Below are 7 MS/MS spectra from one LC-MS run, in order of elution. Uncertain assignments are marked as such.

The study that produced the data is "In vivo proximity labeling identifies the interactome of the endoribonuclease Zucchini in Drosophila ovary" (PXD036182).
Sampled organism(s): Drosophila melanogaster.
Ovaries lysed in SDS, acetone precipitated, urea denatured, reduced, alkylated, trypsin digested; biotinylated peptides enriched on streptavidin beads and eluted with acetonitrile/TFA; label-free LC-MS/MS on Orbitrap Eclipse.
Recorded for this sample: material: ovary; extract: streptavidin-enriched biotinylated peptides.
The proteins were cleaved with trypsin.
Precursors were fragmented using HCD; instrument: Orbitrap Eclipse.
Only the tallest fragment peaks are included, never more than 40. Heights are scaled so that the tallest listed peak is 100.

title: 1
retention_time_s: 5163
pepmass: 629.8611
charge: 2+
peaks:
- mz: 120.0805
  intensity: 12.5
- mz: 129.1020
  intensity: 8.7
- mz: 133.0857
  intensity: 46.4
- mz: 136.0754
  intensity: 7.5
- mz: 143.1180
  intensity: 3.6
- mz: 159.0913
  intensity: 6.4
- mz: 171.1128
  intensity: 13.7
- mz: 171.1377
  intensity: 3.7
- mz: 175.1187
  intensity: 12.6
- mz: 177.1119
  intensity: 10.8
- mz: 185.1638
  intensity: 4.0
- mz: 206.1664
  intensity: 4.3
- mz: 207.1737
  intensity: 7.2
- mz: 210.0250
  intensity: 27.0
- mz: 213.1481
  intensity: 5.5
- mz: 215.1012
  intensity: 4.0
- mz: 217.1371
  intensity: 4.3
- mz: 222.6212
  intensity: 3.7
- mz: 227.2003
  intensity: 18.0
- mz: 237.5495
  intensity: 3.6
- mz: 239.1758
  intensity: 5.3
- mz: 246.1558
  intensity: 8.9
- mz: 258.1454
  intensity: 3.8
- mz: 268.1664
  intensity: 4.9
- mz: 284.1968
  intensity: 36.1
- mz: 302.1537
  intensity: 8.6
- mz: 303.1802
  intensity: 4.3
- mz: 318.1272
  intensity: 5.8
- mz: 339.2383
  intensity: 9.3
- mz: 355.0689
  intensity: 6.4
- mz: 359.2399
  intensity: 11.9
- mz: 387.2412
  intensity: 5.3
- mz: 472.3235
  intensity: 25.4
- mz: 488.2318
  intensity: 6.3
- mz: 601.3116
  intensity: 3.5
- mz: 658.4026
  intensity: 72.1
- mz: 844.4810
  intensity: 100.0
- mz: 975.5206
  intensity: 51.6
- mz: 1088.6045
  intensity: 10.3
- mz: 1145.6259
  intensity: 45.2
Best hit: IGLMWWLLAR
Match probability: 0.99
Chemical formula: C62H95N15O11S | Monoisotopic mass: 1257.7056 Da | Mass error: +1.6 ppm | Bonds covered: 9 of 9 | Measured neutral mass: 1257.708 Da
Ion assignments: 143.1180 [a2], 159.0913 [imm(W)], 171.1128 [b2], 175.1187 [y1], 246.1558 [y2], 284.1968 [b3], 302.1537 [int(GLM)], 318.1272 [int(MW)], 359.2399 [y3], 472.3235 [y4], 488.2318 [int(GLMW)], 601.3116 [b5], 658.4026 [y5], 844.4810 [y6], 975.5206 [y7], 1088.6045 [y8], 1145.6259 [y9]

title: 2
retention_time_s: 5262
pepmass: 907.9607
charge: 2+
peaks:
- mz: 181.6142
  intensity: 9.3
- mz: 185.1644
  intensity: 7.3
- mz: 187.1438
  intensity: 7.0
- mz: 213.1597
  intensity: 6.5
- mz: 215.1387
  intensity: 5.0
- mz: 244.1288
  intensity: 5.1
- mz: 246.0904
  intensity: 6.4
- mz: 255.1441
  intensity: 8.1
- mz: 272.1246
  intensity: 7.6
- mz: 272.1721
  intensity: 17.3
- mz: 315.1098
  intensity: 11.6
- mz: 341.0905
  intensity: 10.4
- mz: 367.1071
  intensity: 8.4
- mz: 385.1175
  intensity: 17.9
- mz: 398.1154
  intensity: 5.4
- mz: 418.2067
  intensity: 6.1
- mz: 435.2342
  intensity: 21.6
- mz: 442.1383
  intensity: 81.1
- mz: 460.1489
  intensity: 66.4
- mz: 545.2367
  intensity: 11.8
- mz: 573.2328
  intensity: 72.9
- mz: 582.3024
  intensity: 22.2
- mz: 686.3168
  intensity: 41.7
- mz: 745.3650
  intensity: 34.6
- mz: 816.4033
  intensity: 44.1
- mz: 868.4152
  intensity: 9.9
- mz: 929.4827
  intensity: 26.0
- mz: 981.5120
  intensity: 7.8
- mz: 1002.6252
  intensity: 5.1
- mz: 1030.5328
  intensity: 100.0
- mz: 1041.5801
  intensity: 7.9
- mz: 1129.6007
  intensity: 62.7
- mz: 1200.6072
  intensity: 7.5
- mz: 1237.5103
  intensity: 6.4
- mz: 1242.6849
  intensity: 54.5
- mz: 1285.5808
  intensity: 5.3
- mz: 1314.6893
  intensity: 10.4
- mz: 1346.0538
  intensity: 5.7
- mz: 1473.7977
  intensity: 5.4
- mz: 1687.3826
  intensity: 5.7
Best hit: C[Pyro-carbamidomethyl]GTTGLLVTLAYFYPR
Match probability: 0.70
Measured neutral mass: 1813.907 Da
Ion assignments: 185.1644 [int(LV-CO)], 187.1438 [int(TL-CO)], 213.1597 [int(LV)], 215.1387 [int(TL)], 255.1441 [y2-NH3], 272.1721 [y2], 385.1175 [b4-H2O], 418.2067 [y3-NH3], 435.2342 [y3], 442.1383 [b5-H2O], 460.1489 [b5], 545.2367 [a6], 573.2328 [b6], 582.3024 [y4], 686.3168 [b7], 745.3650 [y5], 816.4033 [y6], 868.4152 [b9-H2O], 929.4827 [y7], 981.5120 [b10-H2O], 1030.5328 [y8], 1129.6007 [y9], 1242.6849 [y10]

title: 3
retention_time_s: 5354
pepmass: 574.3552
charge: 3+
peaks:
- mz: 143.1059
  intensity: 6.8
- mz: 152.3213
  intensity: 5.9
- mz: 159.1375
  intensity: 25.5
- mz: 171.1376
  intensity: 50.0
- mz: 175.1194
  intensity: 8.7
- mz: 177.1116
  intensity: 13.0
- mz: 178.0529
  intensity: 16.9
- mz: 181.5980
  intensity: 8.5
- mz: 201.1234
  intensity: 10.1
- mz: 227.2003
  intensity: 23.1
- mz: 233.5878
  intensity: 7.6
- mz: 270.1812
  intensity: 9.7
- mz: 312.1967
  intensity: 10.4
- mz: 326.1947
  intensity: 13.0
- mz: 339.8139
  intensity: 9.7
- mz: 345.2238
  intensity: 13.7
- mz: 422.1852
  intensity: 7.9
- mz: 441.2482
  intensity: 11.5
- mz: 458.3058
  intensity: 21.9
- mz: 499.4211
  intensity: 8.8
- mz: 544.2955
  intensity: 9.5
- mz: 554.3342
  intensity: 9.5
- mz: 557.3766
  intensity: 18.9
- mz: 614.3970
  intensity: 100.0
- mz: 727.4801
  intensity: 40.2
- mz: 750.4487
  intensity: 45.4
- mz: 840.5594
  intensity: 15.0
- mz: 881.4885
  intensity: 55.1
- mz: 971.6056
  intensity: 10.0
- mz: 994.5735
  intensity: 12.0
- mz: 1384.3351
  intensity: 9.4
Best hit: [Carbamidomethyl]-SAKPIPVMILGVLIGR
Match probability: 0.50
Next best: SAK[Carbamidomethyl]PIPVMILGVLIGR (prob. 0.15)
Localization is not certain.
Measured neutral mass: 1720.044 Da
Ion assignments (best match): 175.1194 [y1], 270.1812 [int(LGV)], 326.1947 [b6²⁺], 345.2238 [y3], 441.2482 [b4], 458.3058 [y4], 554.3342 [b5], 557.3766 [y5], 614.3970 [y6], 727.4801 [y7], 750.4487 [b7], 840.5594 [y8], 881.4885 [b8], 971.6056 [y9], 994.5735 [b9]

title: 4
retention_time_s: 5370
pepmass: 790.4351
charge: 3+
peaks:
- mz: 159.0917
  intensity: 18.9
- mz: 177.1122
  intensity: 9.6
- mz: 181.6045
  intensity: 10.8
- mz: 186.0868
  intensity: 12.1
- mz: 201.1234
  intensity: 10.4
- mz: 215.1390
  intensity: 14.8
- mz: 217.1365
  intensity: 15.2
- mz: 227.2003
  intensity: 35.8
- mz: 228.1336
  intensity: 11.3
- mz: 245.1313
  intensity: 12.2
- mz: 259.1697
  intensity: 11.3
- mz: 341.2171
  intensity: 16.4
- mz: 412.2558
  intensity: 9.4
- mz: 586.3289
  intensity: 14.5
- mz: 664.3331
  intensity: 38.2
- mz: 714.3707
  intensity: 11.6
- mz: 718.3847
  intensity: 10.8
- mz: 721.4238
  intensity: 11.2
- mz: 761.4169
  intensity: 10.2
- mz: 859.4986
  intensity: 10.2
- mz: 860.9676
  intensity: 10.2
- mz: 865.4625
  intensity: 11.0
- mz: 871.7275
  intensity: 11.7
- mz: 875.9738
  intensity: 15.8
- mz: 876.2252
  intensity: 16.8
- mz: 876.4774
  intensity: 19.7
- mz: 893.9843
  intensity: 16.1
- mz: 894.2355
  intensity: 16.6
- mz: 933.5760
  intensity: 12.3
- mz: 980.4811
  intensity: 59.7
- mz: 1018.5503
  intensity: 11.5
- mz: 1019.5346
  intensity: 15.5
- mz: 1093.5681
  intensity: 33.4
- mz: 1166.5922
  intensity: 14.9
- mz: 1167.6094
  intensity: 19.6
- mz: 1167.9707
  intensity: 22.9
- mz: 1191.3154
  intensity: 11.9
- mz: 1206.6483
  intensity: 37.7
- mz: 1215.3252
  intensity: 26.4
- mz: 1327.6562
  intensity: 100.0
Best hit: MLSPAFSILQLFC[Carbamidomethyl]SSPKATLR at M+2
Match probability: 0.90
Chemical formula: C107H175N27O29S2 | Monoisotopic mass: 2366.2490 Da | Bonds covered: 6 of 20 | Measured neutral mass: 2368.283 Da (M+2 peak)
Ion assignments: 217.1365 [a2], 245.1313 [b2], 859.4986 [y8], 860.9676 [y15²⁺], 1018.5503 [y18²⁺], 1019.5346 [y9], 1166.5922 [y10]

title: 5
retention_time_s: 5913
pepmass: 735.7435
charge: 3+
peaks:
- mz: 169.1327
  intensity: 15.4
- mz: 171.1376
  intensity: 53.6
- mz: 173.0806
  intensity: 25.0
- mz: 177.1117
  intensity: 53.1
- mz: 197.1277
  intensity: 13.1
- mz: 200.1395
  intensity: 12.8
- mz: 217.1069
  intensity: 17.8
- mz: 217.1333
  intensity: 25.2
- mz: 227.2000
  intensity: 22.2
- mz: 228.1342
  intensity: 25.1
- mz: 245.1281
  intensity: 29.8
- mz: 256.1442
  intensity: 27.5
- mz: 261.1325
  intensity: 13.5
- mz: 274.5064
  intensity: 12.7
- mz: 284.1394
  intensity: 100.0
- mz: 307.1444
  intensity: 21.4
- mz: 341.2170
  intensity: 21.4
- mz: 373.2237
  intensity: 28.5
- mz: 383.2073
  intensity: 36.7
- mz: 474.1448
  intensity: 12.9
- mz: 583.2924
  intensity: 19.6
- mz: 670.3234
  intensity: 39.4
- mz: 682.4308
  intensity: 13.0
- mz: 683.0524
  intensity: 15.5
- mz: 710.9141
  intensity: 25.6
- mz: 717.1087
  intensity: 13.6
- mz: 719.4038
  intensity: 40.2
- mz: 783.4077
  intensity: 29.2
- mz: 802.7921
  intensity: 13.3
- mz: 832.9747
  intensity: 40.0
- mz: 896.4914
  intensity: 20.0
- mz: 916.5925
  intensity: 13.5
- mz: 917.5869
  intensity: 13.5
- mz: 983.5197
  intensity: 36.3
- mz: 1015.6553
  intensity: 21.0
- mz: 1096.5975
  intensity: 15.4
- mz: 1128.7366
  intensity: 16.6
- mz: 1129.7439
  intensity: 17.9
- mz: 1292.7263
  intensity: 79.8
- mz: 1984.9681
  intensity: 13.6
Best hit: SAPWVPFKPVLSLLSYLC[Carbamidomethyl]K
Match probability: 0.99
Chemical formula: C107H165N23O25S | Monoisotopic mass: 2204.2068 Da | Mass error: +0.9 ppm | Bonds covered: 11 of 18 | Protein: Inositol-3-phosphate synthase (Inos, O97477) | Protein's organism: Drosophila melanogaster | Measured neutral mass: 2204.209 Da
Ion assignments: 228.1342 [a3], 307.1444 [y2], 373.2237 [int(PFK)], 383.2073 [int(PWV)], 583.2924 [y4], 670.3234 [y5], 682.4308 [int(PFKPVL)], 683.0524 [y17³⁺], 710.9141 [y12²⁺], 783.4077 [y6], 832.9747 [y14²⁺], 896.4914 [y7], 983.5197 [y8], 1096.5975 [y9], 1292.7263 [y11]

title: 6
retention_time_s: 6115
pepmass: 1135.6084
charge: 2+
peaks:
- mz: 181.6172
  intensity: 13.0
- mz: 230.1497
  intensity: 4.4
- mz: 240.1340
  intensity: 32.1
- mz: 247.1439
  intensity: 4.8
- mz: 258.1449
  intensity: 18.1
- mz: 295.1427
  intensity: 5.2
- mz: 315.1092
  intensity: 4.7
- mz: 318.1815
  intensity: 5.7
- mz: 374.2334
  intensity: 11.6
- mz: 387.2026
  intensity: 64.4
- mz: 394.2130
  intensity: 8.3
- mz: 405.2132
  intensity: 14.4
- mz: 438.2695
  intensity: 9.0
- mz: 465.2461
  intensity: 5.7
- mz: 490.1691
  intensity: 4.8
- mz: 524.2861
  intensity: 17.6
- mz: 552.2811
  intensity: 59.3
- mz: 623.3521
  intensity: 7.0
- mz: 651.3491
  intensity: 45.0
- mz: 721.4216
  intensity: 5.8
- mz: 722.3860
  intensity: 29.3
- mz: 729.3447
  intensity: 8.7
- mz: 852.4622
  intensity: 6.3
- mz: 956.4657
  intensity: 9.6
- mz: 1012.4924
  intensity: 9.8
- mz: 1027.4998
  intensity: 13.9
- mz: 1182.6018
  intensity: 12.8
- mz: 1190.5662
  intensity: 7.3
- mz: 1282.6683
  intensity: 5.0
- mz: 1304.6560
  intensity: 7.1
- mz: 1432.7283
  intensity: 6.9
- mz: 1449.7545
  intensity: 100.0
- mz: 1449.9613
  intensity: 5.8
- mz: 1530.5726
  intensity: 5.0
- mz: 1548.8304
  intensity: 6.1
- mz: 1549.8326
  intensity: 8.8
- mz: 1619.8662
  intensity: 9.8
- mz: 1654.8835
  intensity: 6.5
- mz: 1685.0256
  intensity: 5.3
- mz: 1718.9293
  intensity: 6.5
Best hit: [Carbamidomethyl]-LSFFVAVPAVGLC[Carbamidomethyl]MLNAYLK
Match probability: 0.75
Measured neutral mass: 2269.202 Da
Ion assignments: 230.1497 [a2], 240.1340 [b2-H2O], 247.1439 [int(FV)], 258.1449 [b2], 295.1427 [int(FF)], 318.1815 [int(FVA)], 387.2026 [b3-H2O], 394.2130 [int(FFV)], 405.2132 [b3], 438.2695 [int(PAVGL)], 465.2461 [int(FFVA)], 524.2861 [a4], 552.2811 [b4], 623.3521 [a5], 651.3491 [b5], 721.4216 [y6], 722.3860 [b6], 852.4622 [y7], 1012.4924 [y8], 1182.6018 [y10], 1432.7283 [y13-NH3], 1449.7545 [y13], 1548.8304 [y14], 1549.8326 [y14 isotope], 1619.8662 [y15], 1718.9293 [y16]

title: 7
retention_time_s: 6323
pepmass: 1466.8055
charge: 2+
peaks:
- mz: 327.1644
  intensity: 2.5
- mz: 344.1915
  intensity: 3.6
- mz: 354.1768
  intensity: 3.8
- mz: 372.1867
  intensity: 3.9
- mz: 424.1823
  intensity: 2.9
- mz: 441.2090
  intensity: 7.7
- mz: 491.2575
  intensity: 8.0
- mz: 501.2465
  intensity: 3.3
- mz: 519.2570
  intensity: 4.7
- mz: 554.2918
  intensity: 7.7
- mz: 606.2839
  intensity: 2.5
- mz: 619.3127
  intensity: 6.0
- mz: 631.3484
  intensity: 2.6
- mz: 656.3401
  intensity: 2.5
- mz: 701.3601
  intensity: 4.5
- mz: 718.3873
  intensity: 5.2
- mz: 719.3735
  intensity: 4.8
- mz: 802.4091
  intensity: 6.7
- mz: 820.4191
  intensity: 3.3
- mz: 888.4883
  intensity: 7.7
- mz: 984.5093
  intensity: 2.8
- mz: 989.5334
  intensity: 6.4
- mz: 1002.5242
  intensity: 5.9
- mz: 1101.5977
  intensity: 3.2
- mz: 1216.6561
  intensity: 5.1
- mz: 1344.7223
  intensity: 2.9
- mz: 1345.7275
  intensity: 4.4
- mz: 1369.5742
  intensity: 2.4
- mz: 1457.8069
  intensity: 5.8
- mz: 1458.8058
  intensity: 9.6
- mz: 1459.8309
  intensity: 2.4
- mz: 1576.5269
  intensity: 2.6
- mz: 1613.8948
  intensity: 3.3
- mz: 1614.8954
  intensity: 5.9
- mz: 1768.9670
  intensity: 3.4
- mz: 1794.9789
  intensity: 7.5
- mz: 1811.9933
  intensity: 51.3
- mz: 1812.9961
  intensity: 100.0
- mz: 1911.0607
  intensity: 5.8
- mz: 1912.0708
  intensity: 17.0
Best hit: SGGGLFSLTSLVPTGVLQNITGIVQSATGR at M+2
Match probability: 0.99
Chemical formula: C128H216N36O42 | Monoisotopic mass: 2929.5873 Da | Bonds covered: 16 of 29 | Protein: LD21067p (PAPLA1, Q9VLS7) | Protein's organism: Drosophila melanogaster | Measured neutral mass: 2931.596 Da (M+2 peak)
Ion assignments: 344.1915 [a5], 354.1768 [b5-H2O], 372.1867 [b5], 491.2575 [y5], 501.2465 [b6-H2O], 519.2570 [b6], 606.2839 [b7], 619.3127 [y6], 701.3601 [b8-H2O], 718.3873 [y7], 719.3735 [b8], 802.4091 [b9-H2O], 820.4191 [b9], 888.4883 [y9], 989.5334 [y10], 1002.5242 [b11-H2O], 1101.5977 [b12-H2O], 1216.6561 [b13], 1344.7223 [y13], 1345.7275 [y13 isotope], 1457.8069 [y14], 1458.8058 [y14 isotope], 1613.8948 [y16], 1614.8954 [y16 isotope], 1794.9789 [y18-NH3], 1811.9933 [y18], 1812.9961 [y18 isotope], 1911.0607 [y19], 1912.0708 [y19 isotope]